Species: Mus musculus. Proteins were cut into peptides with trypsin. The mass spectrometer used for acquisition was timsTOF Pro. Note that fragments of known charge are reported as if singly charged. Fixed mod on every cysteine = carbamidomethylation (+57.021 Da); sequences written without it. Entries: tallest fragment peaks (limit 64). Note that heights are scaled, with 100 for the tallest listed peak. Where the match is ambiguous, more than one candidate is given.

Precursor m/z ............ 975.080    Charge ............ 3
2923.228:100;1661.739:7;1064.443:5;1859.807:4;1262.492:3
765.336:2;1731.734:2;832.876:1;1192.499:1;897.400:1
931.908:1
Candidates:
1. SFCHEEK[hydroxyisobutyryl]EEPPFQQPSDPEGCFR (confidence 35%)
Observed mass: 2922.218 Da
Fragment assignments: 765.336 (y6), 1064.443 (y9), 1192.499 (y10), 1262.492 (b9), 1661.739 (y14), 1731.734 (b13), 1859.807 (b14), 2923.228 (p)